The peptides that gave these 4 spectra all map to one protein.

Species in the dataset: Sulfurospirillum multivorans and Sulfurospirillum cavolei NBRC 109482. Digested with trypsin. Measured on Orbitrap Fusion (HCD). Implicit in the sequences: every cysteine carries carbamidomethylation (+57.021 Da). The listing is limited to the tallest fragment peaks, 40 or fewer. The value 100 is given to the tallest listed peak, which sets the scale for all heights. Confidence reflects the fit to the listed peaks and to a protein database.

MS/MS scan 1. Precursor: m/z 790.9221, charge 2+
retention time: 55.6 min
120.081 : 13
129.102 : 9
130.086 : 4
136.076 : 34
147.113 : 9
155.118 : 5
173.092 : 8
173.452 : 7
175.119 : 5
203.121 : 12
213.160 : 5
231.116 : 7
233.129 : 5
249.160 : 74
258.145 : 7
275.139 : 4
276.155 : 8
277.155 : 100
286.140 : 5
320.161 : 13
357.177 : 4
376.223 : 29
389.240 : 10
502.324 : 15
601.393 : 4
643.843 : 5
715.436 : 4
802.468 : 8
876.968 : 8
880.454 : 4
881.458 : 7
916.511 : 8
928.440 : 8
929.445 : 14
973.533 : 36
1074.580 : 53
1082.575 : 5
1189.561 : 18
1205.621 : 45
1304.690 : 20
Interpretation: YLVMTGNSNVLLEK (99%)
Peak annotations: 147.113 y1, 276.155 y2, 389.240 y3, 502.324 y4, 601.393 y5, 715.436 y6, 802.468 y7, 916.511 y8, 973.533 y9, 1074.580 y10, 1205.621 y11, 1304.690 y12, 277.155 b2, 376.223 b3, 129.102 y1-H2O, 130.086 y1-NH3, 258.145 y2-H2O, 643.843 y12-H2O^2+, 249.160 a2, 203.121 internal VM-CO, 213.160 internal LV, 231.116 internal VM, 136.076 immonium Y

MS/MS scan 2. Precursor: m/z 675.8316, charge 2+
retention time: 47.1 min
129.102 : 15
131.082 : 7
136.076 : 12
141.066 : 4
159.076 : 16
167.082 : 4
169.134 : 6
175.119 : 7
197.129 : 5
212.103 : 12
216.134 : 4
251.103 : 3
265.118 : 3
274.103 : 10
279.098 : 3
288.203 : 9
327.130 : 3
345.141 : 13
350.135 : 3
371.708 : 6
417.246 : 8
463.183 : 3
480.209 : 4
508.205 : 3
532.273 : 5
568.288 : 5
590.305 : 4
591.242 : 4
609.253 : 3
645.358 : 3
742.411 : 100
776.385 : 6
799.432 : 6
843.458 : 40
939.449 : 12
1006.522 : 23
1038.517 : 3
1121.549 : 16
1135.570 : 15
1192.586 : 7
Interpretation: ASADYTPIDELR (99%)
Peak annotations: 175.119 y1, 288.203 y2, 417.246 y3, 532.273 y4, 645.358 y5, 742.411 y6, 371.708 y6^2+, 843.458 y7, 1006.522 y8, 1121.549 y9, 1192.586 y10, 159.076 b2, 345.141 b4, 508.205 b5, 609.253 b6, 141.066 b2-H2O, 212.103 b3-H2O, 327.130 b4-H2O, 591.242 b6-H2O, 131.082 a2, 480.209 a5, 251.103 internal DY-CO, 265.118 internal YT, 274.103 internal SAD, 279.098 internal DY, 350.135 internal ADY, 136.076 immonium Y

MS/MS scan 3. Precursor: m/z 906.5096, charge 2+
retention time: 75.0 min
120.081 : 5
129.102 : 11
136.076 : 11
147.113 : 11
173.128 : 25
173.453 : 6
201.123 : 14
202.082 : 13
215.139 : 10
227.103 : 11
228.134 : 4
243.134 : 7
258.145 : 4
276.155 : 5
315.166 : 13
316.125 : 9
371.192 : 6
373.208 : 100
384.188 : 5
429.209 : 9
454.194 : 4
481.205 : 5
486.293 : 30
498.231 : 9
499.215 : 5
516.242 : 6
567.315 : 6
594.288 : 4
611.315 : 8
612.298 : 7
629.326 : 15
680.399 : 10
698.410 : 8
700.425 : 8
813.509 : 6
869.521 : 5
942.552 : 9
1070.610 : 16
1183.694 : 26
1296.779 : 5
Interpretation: SINSNIIQELTIIPEK (99%)
Peak annotations: 147.113 y1, 276.155 y2, 373.208 y3, 486.293 y4, 700.425 y6, 813.509 y7, 942.552 y8, 1070.610 y9, 1183.694 y10, 1296.779 y11, 201.123 b2, 315.166 b3, 516.242 b5, 629.326 b6, 129.102 y1-H2O, 258.145 y2-H2O, 384.188 b4-H2O, 498.231 b5-H2O, 499.215 b5-NH3, 611.315 b6-H2O, 612.298 b6-NH3, 173.128 a2, 202.082 internal NS, 215.139 internal LT, 227.103 internal PE, 228.134 internal IN, 243.134 internal EL, 316.125 internal NSN, 371.192 internal IQE, 429.209 internal INSN

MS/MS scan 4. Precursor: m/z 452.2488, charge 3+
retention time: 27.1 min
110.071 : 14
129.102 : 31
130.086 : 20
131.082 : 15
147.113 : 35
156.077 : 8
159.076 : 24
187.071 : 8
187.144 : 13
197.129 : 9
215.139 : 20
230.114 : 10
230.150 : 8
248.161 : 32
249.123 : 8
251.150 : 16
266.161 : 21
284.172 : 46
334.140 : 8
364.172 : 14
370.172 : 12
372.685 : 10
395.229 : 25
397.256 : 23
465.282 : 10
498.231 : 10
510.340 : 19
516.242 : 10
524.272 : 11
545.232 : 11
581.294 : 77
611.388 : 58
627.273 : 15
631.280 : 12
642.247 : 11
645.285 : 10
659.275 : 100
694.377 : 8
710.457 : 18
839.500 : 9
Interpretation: TGTQQEVTLLHK (99%)
Peak annotations: 147.113 y1, 284.172 y2, 397.256 y3, 510.340 y4, 611.388 y5, 710.457 y6, 839.500 y7, 159.076 b2, 516.242 b5, 645.285 b6, 129.102 y1-H2O, 130.086 y1-NH3, 266.161 y2-H2O, 370.172 b4-H2O, 498.231 b5-H2O, 627.273 b6-H2O, 131.082 a2, 187.144 internal TL-CO, 197.129 internal TL-H2O, 215.139 internal TL, 230.114 internal TQ, 251.150 internal LH, 465.282 internal TLLH, 110.071 immonium H
Probably mixed in: TDRDGNIGEFTK/3 at m/z 451.55, with 248.161 y2, 395.229 y3, 524.272 y4, 545.232 b5, 581.294 y5, 659.275 b6, 694.377 y6

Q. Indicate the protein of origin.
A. Membrane protein (SMUL_0711, A0AA86DYT6, Sulfurospirillum multivorans).

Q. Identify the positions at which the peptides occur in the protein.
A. SINSNIIQELTIIPEK (70-85), TGTQQEVTLLHK (195-206), YLVMTGNSNVLLEK (225-238), ASADYTPIDELR (279-290).

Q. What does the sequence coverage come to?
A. Of 290 residues, they cover 54 (19%).